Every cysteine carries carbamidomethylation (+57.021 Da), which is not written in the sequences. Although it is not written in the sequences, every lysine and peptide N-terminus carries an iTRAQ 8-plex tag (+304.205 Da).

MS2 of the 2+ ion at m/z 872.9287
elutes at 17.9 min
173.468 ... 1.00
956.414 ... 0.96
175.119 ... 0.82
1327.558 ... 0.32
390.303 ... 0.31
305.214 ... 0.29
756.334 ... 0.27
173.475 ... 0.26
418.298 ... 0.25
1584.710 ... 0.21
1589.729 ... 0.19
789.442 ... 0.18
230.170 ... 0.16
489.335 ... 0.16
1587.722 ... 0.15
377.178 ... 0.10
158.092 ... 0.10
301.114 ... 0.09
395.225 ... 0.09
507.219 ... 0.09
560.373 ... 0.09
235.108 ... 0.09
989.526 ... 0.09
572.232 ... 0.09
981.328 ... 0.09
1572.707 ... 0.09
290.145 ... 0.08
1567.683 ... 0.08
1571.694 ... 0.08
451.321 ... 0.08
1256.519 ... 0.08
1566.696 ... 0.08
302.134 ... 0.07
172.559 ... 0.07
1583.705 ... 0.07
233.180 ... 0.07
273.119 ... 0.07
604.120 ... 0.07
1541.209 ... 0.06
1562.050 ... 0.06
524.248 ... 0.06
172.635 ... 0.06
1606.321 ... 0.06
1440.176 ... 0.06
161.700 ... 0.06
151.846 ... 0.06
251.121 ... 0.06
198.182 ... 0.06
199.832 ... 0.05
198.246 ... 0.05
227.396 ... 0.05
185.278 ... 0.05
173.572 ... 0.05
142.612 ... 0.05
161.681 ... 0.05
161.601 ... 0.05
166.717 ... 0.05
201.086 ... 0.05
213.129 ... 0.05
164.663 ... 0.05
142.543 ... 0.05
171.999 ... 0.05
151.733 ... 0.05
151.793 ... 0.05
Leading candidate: IAAGGDAETMFSDR, probability 0.99
Modified residues: only the fixed ones | Theoretical neutral mass: 1743.8405 Da | Matched intensity: 52% | Cleavages seen: 9 of 13 | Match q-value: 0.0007 | Taxon: Saccharomyces cerevisiae | Measured neutral mass: 1743.843 Da | Order taken from the database: G4-D6, A7-E8, T9-M10
Peak labels: 175.12 y1, 290.15 y2, 377.18 y3, 524.25 y4, 756.33 y6, 956.41 y8, 1256.52 y12, 1327.56 y13, 418.30 b1, 489.34 b2, 560.37 b3, 789.44 b6, 989.53 b8, 158.09 y1-NH3, 273.12 y2-NH3, 507.22 y4-NH3, 390.30 a1, 201.09 AE internal, 235.11 FS internal, 301.11 AGGD internal, 302.13 AET internal, 305.21 cleaved tag

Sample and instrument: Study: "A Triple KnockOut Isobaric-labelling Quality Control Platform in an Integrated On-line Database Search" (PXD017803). Taxon: Saccharomyces cerevisiae. Enzyme: trypsin. The fragmentation method was HCD.